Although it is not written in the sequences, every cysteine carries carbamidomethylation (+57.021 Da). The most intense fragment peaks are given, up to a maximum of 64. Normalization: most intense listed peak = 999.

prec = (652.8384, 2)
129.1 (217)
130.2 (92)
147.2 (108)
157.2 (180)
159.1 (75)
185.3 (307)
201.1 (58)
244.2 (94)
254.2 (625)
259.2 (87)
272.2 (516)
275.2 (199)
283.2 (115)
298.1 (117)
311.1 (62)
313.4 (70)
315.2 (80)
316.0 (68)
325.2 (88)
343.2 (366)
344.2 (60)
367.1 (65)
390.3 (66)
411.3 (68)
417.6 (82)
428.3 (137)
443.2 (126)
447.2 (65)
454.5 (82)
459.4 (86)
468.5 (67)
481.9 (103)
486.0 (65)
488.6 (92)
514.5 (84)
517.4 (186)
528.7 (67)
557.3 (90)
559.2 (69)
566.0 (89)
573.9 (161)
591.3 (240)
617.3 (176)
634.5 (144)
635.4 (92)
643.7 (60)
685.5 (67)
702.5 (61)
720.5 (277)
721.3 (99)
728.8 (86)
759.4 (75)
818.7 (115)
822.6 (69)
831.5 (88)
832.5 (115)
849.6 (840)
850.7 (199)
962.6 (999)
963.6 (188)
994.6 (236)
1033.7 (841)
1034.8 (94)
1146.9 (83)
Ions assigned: y1 +K 147.2 | y2 +K 275.2 | y3 +D 390.3 | y5 +SN 591.3 | y6 +E 720.5 | y7 +E 849.6 | y8 +L 962.6 | y8(2+) 481.9 | y9 +A 1033.7 | y9(2+) 517.4 | y10 +L 1146.9 | y10(2+) 573.9 | b2 +AS 159.1 | b3 +L 272.2 | b4 +A 343.2 | y6-H2O 702.5 | y7-H2O 831.5 | y7-NH3 832.5 | b3-H2O 254.2 | b4-H2O 325.2 | a3 244.2 | a4 315.2 | a5 428.3 | y6 isotope 721.3 | y7 isotope 850.7 | y8 isotope 963.6 | y9 isotope 1034.8
Proposed peptide: ASLALEESNDKK
Match probability: 99%
Modified residues: none | Chemical formula: C54H93N15O22 | Calculated mass: 1303.6620 Da | Intensity explained: 65% | Protein match: Phospho-2-dehydro-3-deoxyheptonate aldolase/chorismate mutase (DR_1001, Q9RVM6) | Species: Deinococcus radiodurans | Precursor neutral mass: 1303.662 Da

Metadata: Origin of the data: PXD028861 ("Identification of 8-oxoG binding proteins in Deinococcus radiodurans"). Species sampled: Deinococcus radiodurans R1 = ATCC 13939 = DSM 20539. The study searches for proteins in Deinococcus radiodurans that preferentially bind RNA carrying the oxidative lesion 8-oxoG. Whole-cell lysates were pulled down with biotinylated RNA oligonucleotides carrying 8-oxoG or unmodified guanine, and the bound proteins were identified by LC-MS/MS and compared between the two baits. Sample details: strain: R1 (ATCC 13939); material: whole-cell lysate; genotype: wild type; treatment: 8-oxoG-modified RNA bait; medium: TGY; time: harvested at OD600 0.8; extract: RNA affinity pull-down eluate. enzyme=trypsin. Fragmentation: HCD. Fragments were measured at unit resolution, so match them within 0.5 m/z.